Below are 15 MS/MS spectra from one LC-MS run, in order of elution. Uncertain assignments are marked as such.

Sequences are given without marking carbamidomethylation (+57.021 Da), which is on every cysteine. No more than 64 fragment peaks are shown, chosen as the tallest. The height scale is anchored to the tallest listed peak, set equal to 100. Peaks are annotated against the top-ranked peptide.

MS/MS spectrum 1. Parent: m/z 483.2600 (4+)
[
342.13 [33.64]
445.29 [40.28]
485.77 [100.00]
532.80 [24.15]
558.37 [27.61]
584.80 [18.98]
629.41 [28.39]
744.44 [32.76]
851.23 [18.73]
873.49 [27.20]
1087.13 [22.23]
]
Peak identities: y4 at 445.29; y5 +I at 558.37; y6 +A at 629.41; y7 +D at 744.44; y8 +E at 873.49; y9 2+ +P at 485.77; y11-H2O 2+ at 584.80
Peptide candidates: {"LKVM[+15.9949]ANADTPEDAIAARK": "90%"}
Modifications: oxidation on M4
Molecular formula: C81H140N24O28S
Explained intensity: 74%
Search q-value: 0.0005

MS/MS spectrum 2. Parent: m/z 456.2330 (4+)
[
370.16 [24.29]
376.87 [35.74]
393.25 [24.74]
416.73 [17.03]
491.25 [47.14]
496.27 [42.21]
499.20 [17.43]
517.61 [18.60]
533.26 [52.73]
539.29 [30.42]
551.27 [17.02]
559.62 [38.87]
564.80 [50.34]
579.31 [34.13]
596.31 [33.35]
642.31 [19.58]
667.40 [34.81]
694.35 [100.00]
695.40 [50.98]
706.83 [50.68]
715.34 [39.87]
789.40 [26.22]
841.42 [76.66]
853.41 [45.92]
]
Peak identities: y3 +FVK at 393.25; y5 +GE at 579.31; y6 +D at 694.35; y7 +F at 841.42; y9 2+ +SH at 533.26; b8 2+ at 491.25; b9 2+ +F at 564.80; b9 3+ at 376.87; b12 2+ +DGE at 715.34; b3-NH3 at 370.16; b4-NH3 at 499.20; b11-NH3 2+ at 642.31; b12-NH3 2+ at 706.83
Peptide candidates: {"KEEEKISHFDGEFVK": "90%"}
Modifications: none
Molecular formula: C82H124N20O27
Explained intensity: 62%
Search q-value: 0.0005

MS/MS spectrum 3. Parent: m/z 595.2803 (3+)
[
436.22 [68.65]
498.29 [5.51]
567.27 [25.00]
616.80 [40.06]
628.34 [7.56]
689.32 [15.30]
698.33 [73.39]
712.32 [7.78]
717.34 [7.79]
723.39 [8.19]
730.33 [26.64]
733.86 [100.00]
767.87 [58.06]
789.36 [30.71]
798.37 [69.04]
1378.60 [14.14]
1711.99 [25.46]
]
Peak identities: y7 2+ at 436.22; y9 2+ +FD at 567.27; y10 2+ +V at 616.80; y11 2+ +Y at 698.33; y12 2+ +A at 733.86; b7 at 798.37; y6-NH3 at 717.34; y11-H2O 2+ at 689.32; y13-H2O 2+ at 789.36
Peptide candidates: {"STEAYVFDHSNMARR": "90%"}
Modifications: none
Molecular formula: C75H114N24O25S
Explained intensity: 74%
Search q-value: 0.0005

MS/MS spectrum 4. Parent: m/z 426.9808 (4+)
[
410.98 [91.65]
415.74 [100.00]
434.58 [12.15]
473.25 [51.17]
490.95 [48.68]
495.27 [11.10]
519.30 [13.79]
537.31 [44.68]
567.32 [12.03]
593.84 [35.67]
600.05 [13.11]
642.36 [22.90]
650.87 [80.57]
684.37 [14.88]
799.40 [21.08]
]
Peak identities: y7 2+ at 415.74; y8 2+ +D at 473.25; y9 2+ +K at 537.31; y10 2+ +L at 593.84; y11 2+ +N at 650.87; y13 3+ +GI at 490.95; y11-NH3 2+ at 642.36; parent-CH4SO 4+ at 410.98
Peptide candidates: {"SM[+15.9949]GINLKDARVEVEK": "90%"}
Modifications: oxidation on M2
Molecular formula: C71H125N21O25S
Explained intensity: 83%
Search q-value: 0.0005

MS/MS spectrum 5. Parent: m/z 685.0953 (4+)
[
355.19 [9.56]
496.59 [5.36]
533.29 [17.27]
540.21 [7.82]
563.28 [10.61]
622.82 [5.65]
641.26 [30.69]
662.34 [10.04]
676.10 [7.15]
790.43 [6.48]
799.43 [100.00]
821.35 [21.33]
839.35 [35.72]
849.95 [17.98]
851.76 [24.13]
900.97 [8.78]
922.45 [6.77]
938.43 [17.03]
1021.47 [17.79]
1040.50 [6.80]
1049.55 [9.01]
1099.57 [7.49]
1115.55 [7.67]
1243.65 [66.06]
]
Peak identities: y6 at 662.34; y7 +K at 790.43; y11 at 1243.65; y14 2+ +PEK at 799.43; y14 3+ at 533.29; y15 2+ +T at 849.95; y20 2+ at 1099.57; b5 at 540.21; b6 +T at 641.26; b8 +PT at 839.35; b9 +V at 938.43; b8-H2O at 821.35; b10-H2O at 1021.47
Peptide candidates: {"[+42.0106]-ASDSHTPTVTTPEKPLENKVSEEAK": "90%"}
Modifications: acetylation on the N-terminus
Molecular formula: C116H189N31O45
Explained intensity: 78%
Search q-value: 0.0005
From protein: Neurofilament protein-like protein (At3g05900, F4J9K9)
Protein's organism: Arabidopsis thaliana

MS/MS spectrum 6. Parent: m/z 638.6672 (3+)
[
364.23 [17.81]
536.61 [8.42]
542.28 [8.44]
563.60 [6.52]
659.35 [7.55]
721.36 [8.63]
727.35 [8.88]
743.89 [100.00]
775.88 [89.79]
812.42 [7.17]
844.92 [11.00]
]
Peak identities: y11 2+ at 727.35; y12 2+ +P at 775.88; b3 +LLH at 364.23; b11 2+ at 721.36; y12-CH4SO 2+ at 743.89
Peptide candidates: {"LLHPHFRYTM[+15.9949]EINAR": "60%"}

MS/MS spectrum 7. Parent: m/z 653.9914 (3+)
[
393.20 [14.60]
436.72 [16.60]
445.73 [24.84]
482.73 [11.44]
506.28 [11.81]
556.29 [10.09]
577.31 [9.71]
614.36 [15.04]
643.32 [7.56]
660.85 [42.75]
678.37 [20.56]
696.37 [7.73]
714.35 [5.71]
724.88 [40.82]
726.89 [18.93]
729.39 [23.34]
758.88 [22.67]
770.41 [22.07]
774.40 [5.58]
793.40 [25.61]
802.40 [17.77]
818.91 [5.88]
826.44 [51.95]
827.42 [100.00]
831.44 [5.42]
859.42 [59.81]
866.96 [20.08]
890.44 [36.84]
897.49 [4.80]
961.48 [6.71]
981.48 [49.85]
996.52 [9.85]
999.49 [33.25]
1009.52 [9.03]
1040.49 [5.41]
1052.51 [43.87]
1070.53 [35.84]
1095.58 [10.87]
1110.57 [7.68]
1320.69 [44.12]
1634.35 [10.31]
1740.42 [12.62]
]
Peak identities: y3 +AM[+15.9949]R at 393.20; y4 +I at 506.28; y5 +A at 577.31; y6 +T at 678.37; y7 +D at 793.40; y8 +P at 890.44; y8 2+ at 445.73; y9 +A at 961.48; y14 2+ at 758.88; y15 2+ +S at 802.40; y16 2+ +N at 859.42; b7 at 770.41; b9 +ND at 999.49; b10 +A at 1070.53; y6-CH4SO at 614.36; y7-CH4SO at 729.39; y8-CH4SO at 826.44; y8-H2O 2+ at 436.72; y14-CH4SO 2+ at 726.89; y16-CH4SO 2+ at 827.42; b9-H2O at 981.48; b10-H2O at 1052.51
Peptide candidates: {"ELNSGLRNDAPDTAIAM[+15.9949]R": "99%"}
Modifications: oxidation on M17
Molecular formula: C79H134N26O30S
Explained intensity: 70%
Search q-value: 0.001

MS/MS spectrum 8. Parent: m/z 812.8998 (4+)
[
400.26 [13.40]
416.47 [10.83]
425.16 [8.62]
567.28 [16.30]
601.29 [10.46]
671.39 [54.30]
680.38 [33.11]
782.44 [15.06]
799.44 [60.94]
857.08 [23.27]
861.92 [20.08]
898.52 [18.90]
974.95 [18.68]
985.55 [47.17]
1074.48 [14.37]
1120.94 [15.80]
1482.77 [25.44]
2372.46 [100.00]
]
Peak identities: y3 +RPK at 400.26; y6 +GVD at 671.39; y7 +Q at 799.44; y8 +V at 898.52; y9 +S at 985.55; y24 3+ at 857.08; b6 at 680.38; b16 2+ at 861.92; b18 2+ +PE at 974.95; b20-NH3 2+ at 1074.48
Peptide candidates: {"TLQSHIPGDDADTEKNPEESVSVQGVDRPK": "90%"}
Modifications: none
Molecular formula: C135H218N40O53
Explained intensity: 60%
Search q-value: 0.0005

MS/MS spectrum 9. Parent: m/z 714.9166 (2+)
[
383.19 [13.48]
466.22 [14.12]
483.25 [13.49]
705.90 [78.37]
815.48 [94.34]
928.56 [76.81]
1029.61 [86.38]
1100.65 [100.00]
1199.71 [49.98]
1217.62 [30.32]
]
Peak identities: y7 at 815.48; y8 +L at 928.56; y9 +T at 1029.61; y10 +A at 1100.65; y11 +V at 1199.71; b4-NH3 at 383.19; b5-H2O at 483.25; parent-H2O 2+ at 705.90
Peptide candidates: {"QTVATLGENIKVR": "90%"}
Modifications: none
Molecular formula: C61H109N19O20
Explained intensity: 92%
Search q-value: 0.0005

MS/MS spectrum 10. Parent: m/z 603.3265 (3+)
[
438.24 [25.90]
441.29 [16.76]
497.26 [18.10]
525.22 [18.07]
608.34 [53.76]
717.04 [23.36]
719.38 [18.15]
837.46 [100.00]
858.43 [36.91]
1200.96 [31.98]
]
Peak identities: y4 at 438.24; y6 +GI at 608.34; y8 +TQ at 837.46; b10 at 858.43; y7-NH3 at 719.38
Peptide candidates: {"SKVAASEAGGITQGIGAYK": "60%"}

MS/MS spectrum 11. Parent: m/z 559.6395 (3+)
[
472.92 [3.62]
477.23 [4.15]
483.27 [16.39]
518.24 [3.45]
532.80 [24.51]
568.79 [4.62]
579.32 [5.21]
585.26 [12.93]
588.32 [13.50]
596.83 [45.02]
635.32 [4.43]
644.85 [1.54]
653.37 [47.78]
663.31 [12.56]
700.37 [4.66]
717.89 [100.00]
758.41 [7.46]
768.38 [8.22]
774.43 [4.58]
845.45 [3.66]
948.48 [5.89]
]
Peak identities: y4 at 579.32; y7 2+ +TER at 483.27; y8 2+ +V at 532.80; y9 2+ +Q at 596.83; y10 2+ +L at 653.37; y11 2+ +E at 717.89; y12 2+ +I at 774.43; y7-NH3 at 948.48; y9-NH3 2+ at 588.32; y10-NH3 2+ at 644.85
Peptide candidates: {"EIELQVTERFKER": "99%"}
Modifications: none
Molecular formula: C73H121N21O24
Explained intensity: 79%
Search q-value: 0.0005

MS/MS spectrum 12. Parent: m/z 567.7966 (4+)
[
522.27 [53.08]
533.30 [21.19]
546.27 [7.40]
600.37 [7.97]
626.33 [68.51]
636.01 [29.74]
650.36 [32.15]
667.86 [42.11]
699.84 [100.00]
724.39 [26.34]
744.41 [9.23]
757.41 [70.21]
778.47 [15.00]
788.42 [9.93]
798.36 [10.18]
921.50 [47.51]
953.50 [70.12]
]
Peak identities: y4 at 522.27; y5 +K at 650.36; y6 +K at 778.47; y8 2+ +TW at 533.30; y10 2+ +AD at 626.33; y11 2+ +M[+15.9949] at 699.84; y16 2+ at 953.50; y16 3+ at 636.01; b8 at 757.41; y16-CH4SO 2+ at 921.50
Peptide candidates: {"GAPHPPSLLM[+15.9949]ADTWKKPYSR": "90%"}
Modifications: oxidation on M10
Molecular formula: C103H158N28O28S
Explained intensity: 82%
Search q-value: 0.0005

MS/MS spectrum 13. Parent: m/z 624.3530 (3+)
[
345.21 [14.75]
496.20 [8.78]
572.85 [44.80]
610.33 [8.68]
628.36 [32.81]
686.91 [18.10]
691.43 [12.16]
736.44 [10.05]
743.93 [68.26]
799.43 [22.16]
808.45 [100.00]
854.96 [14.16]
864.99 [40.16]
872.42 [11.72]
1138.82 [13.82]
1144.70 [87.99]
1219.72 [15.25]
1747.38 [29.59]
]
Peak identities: y5 at 691.43; y9 at 1144.70; y9 2+ at 572.85; y12 2+ +DVQ at 743.93; y13 2+ +E at 808.45; y14 2+ +I at 864.99; y10-NH3 2+ at 628.36; y13-H2O 2+ at 799.43
Peptide candidates: {"AAIEDVQPEKVKFQLR": "90%"}
Modifications: none
Molecular formula: C84H139N23O25
Explained intensity: 74%
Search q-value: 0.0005

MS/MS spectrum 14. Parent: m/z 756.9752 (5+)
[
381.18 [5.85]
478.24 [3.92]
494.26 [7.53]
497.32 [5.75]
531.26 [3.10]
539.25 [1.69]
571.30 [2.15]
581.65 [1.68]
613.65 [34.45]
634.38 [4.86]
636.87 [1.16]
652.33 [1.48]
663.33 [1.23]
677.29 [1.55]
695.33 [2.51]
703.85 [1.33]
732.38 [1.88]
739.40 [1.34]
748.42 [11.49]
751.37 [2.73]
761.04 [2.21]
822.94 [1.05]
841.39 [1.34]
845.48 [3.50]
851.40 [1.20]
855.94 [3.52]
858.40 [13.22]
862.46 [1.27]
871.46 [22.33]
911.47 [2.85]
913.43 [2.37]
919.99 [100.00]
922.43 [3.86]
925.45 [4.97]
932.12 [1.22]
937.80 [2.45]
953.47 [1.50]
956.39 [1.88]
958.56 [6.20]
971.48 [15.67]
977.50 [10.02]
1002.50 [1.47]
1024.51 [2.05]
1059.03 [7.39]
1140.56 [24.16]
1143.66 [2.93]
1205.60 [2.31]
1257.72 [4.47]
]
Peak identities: y4 at 497.32; y5 +H at 634.38; y9 at 1143.66; y13 2+ at 822.94; y14 2+ +P at 871.46; y15 2+ +P at 919.99; y15 3+ at 613.65; y16 2+ +D at 977.50; y17 2+ +Y at 1059.03; y18 2+ +Y at 1140.56; b4 at 478.24; b8 at 858.40; b9 +I at 971.48; y14-H2O 2+ at 862.46; y15-NH3 2+ at 911.47; b9-H2O at 953.47; PPGE internal at 381.18; PPGEI internal at 494.26; PYNGV internal at 531.26
Peptide candidates: {"YSVQPPGEIPYNGVYYDPPEEDKYAFKHPRPK": "90%"}
Modifications: none
Molecular formula: C177H250N42O51
Explained intensity: 78%
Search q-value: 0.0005

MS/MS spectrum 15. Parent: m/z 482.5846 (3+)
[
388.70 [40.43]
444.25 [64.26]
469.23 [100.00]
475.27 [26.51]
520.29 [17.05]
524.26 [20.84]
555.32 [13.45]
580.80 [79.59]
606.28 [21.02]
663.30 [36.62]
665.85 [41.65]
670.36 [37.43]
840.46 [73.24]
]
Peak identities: y3 +YMR at 469.23; y4 +H at 606.28; y5 +G at 663.30; y6 2+ +L at 388.70; y8 2+ +RD at 524.26; y9 2+ +L at 580.80; y11 2+ +GL at 665.85; b5 at 555.32; b6 +D at 670.36; b8 +LG at 840.46
Peptide candidates: {"DGLLRDLGHYMR": "99%"}
Modifications: none
Molecular formula: C62H100N20O18S
Explained intensity: 81%
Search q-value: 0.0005

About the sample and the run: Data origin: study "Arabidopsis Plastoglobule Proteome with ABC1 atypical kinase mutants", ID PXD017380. The analysed material came from Arabidopsis thaliana. Recorded for this sample: strain: Col-0; time: 2.5 weeks growth; medium: soil, 16 hour photoperiod. Protease for the digest: trypsin. Analysis was carried out on Q Exactive.